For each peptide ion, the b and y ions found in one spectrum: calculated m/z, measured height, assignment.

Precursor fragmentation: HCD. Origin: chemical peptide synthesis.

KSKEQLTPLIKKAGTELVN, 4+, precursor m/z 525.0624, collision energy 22
[
133.06 [100] y1
232.13 [17] y2
408.23 [17] b7(2+)
513.30 [13] b9(2+)
569.85 [9] b10(2+)
622.71 [43] b17(3+)
655.73 [78] b18(3+)
815.46 [4] b7
]

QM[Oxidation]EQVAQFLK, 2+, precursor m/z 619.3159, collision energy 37
[
147.11 [97] y1
260.20 [74] y2
276.10 [17] b2
405.14 [43] b3
407.27 [82] y3
535.32 [28] y4
606.36 [100] y5
632.27 [6] b5
705.43 [43] y6
831.37 [2] b7
833.49 [12] y7
962.53 [26] y8
]

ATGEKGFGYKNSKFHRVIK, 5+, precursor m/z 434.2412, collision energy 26
[
147.11 [56] y1
173.09 [78] b2
326.72 [11] y5(2+)
376.89 [11] y9(3+)
400.25 [33] y6(2+)
419.59 [33] y10(3+)
473.95 [11] y11(3+)
492.95 [44] y12(3+)
507.81 [22] y8(2+)
541.98 [22] y13(3+)
560.98 [100] y14(3+)
564.84 [100] y9(2+)
603.68 [100] y15(3+)
628.88 [33] y10(2+)
652.43 [22] y5
665.70 [44] y17(3+)
738.93 [22] y12(2+)
799.49 [11] y6
840.97 [11] y14(2+)
]

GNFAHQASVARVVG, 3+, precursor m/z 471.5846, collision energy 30
[
172.07 [34] b2
175.11 [4] y2
300.70 [3] y6(2+)
319.14 [5] b3
430.28 [11] y4
501.31 [100] y5
512.29 [39] y10(2+)
527.24 [5] b5
547.81 [21] y11(2+)
570.29 [7] b11(2+)
600.38 [49] y6
619.82 [5] b12(2+)
621.34 [31] y12(2+)
655.29 [3] b6
687.41 [41] y7
726.33 [2] b7
758.45 [30] y8
813.36 [2] b8
886.51 [30] y9
1023.57 [3] y10
]

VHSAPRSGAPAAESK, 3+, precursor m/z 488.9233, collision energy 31
[
147.11 [4] y1
234.14 [14] y2
237.13 [43] b2
301.66 [1] y6(2+)
324.17 [4] b3
363.19 [3] y3
395.20 [1] b4
432.23 [3] b9(2+)
434.22 [3] y4
516.27 [9] b11(2+)
535.78 [6] y11(2+)
551.79 [9] b12(2+)
571.30 [8] y12(2+)
602.31 [5] y6
614.82 [100] y13(2+)
616.31 [3] b13(2+)
683.35 [5] y14(2+)
863.45 [4] b9
]

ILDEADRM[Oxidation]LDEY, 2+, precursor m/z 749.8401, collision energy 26
[
182.08 [33] y1
227.18 [63] b2
311.12 [11] y2
342.20 [28] b3
426.15 [8] y3
471.24 [10] b4
480.73 [12] b8(2+)
537.27 [2] b9(2+)
539.23 [3] y4
542.28 [4] b5
594.78 [51] b10(2+)
657.31 [4] b6
659.30 [34] b11(2+)
686.27 [2] y5
693.30 [5] y11(2+)
813.41 [11] b7
842.37 [10] y6
957.40 [22] y7
960.45 [20] b8
1028.44 [30] y8
1073.53 [41] b9
1157.48 [20] y9
1188.56 [53] b10
1272.50 [100] y10
1317.60 [26] b11
1385.59 [17] y11
]

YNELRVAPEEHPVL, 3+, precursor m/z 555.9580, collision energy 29
[
132.10 [9] y1
231.17 [6] y2
278.11 [40] b2
328.22 [81] y3
338.67 [26] b5(2+)
388.21 [16] b6(2+)
407.16 [9] b3
410.71 [41] y7(2+)
423.73 [11] b7(2+)
446.23 [3] y8(2+)
465.28 [9] y4
573.82 [9] y10(2+)
594.32 [11] y5
601.30 [1] b10(2+)
630.36 [32] y11(2+)
669.83 [12] b11(2+)
676.34 [15] b5
694.88 [73] y12(2+)
718.35 [2] b12(2+)
723.37 [8] y6
751.90 [100] y13(2+)
767.89 [2] b13(2+)
775.41 [13] b6
820.42 [74] y7
846.45 [18] b7
891.46 [5] y8
990.53 [2] y9
1072.54 [1] b9
1201.58 [9] b10
]